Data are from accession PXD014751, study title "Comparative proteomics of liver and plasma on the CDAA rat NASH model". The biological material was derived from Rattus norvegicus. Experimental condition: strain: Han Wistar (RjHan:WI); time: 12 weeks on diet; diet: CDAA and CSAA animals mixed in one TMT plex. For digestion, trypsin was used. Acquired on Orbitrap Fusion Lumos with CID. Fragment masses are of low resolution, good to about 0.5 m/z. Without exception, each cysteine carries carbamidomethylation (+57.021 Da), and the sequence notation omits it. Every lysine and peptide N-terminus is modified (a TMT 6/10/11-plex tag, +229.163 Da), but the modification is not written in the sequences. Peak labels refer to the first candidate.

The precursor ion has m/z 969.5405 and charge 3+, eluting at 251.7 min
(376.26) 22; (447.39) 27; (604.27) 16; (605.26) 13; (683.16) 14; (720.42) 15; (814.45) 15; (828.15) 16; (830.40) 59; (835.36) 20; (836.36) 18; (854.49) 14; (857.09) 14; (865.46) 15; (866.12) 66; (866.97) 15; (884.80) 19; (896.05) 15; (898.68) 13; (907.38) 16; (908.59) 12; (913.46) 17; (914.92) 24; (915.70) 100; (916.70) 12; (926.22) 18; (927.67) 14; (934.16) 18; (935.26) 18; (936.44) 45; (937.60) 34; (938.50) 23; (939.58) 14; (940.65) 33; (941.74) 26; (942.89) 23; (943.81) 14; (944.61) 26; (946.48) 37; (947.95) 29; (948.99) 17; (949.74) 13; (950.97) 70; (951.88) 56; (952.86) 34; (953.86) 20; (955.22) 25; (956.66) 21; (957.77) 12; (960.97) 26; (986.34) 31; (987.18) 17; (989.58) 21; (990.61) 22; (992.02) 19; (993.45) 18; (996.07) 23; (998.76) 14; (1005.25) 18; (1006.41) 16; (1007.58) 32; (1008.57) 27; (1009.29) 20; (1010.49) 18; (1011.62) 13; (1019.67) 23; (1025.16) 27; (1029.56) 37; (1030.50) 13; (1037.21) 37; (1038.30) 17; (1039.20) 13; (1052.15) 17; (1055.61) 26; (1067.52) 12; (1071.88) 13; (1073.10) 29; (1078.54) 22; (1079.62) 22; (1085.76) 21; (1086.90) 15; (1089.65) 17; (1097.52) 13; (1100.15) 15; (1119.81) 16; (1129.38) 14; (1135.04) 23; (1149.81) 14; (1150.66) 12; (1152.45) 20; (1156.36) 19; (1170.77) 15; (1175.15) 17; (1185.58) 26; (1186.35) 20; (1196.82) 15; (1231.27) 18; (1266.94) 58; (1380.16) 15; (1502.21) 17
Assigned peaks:
  376.26 y1
  447.39 y2
  604.27 b3
  720.42 y4
  814.45 b5
  830.40 b13 2+
  835.36 y5
  865.46 b14 2+
  936.44 y6
  937.60 y6 isotope
  950.97 b16 2+
  986.34 b17 2+
  989.58 y7-H2O or y17-H2O 2+
  998.76 y17 2+
  1007.58 y7
  1078.54 y8
  1152.45 y20 2+
  1196.82 b9
Match: QFVPLPVSVSVEFAVAATDCIAK 99%
Mods: only the fixed ones | Calculated monoisotopic mass: 2905.6029 Da | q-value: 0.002 | Protein: Alpha-2-HS-glycoprotein (AHSG, P12763) | Organism: Bos taurus | Order not shown by the fragments: Q1-V3, P4-L5, V7-V9, S10-F13, C20-I21